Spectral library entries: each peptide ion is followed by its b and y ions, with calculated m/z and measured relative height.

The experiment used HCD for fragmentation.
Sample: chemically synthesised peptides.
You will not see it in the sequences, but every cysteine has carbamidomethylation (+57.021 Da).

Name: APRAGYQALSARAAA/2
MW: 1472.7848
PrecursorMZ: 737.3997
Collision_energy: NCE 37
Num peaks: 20
161.092 129 y2
169.097 81 b2
232.129 75 y3
325.198 162 b3
408.212 194 b8²⁺
453.257 60 b5
546.299 144 y6
621.839 434 b12²⁺
653.355 157 y13²⁺
659.383 120 y7
701.881 999 y14²⁺
730.421 168 y8
744.379 102 b7
815.416 266 b8
858.479 184 y9
928.500 228 b9
1021.543 111 y10
1078.564 391 y11
1086.569 109 b11
1149.601 498 y12

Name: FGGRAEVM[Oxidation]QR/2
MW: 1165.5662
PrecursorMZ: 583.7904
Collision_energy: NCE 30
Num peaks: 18
175.119 905 y1
205.097 347 b2
262.119 124 b3
303.178 326 y2
359.188 93 b7²⁺
418.220 534 b4
432.705 146 b8²⁺
450.213 178 y3
481.745 130 y8²⁺
489.257 136 b5
510.256 147 y9²⁺
549.281 736 y4
618.299 999 b6
678.324 328 y5
717.368 707 b7
749.361 697 y6
864.403 447 b8
992.462 271 b9

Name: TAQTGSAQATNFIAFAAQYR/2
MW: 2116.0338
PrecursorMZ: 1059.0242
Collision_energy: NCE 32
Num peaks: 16
175.119 527 y1
301.151 286 b3
338.182 244 y2
466.241 297 y3
537.278 728 y4
608.315 761 y5
755.383 599 y6
826.421 941 y7
939.505 619 y8
1086.573 307 y9
1200.616 492 y10
1301.664 938 y11
1372.701 999 y12
1500.759 481 y13
1571.797 251 y14
1715.850 321 y16

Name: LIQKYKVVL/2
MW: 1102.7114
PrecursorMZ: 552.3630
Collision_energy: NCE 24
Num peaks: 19
132.102 75 y1
227.175 516 b2
231.170 377 y2
330.239 31 y3
355.234 192 b3
437.281 139 b7²⁺
439.279 400 y7²⁺
458.334 44 y4
483.329 42 b4
486.816 999 b8²⁺
495.821 334 y8²⁺
621.397 170 y5
646.392 67 b5
749.492 227 y6
774.487 114 b6
873.556 371 b7
877.551 468 y7
972.624 90 b8
990.635 27 y8

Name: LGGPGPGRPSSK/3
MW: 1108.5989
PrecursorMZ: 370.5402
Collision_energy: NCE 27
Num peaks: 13
147.113 45 y1
171.113 131 b2
228.134 39 b3
234.145 22 y2
364.706 174 y7²⁺
393.217 189 y8²⁺
418.230 52 y4
441.743 678 y9²⁺
470.254 382 y10²⁺
498.765 999 y11²⁺
631.352 28 y6
728.405 234 y7
785.426 214 y8

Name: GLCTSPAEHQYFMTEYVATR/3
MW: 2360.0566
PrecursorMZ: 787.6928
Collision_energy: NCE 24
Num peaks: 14
171.113 140 b2
175.119 144 y1
331.143 275 b3
446.272 125 y4
609.336 286 y5
696.306 79 b12²⁺
738.378 203 y6
839.426 272 y7
921.928 999 y15²⁺
965.444 574 y16²⁺
970.466 218 y8
1015.967 539 y17²⁺
1095.983 451 y18²⁺
1117.535 199 y9

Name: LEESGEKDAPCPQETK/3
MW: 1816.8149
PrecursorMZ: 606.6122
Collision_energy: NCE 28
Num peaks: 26
147.113 20 y1
243.134 418 b2
248.160 62 y2
301.661 39 y5²⁺
372.177 61 b3
377.203 10 y3
430.203 242 y7²⁺
444.701 17 b8²⁺
459.209 19 b4
480.219 18 b9²⁺
505.262 10 y4
528.746 26 b10²⁺
587.282 30 y10²⁺
602.314 314 y5
608.761 24 b11²⁺
651.803 21 y11²⁺
680.314 107 y12²⁺
723.830 333 y13²⁺
762.345 52 y6
788.351 999 y14²⁺
852.873 373 y15²⁺
859.398 145 y7
888.395 20 b8
930.435 47 y8
959.432 107 b9
1045.462 46 y9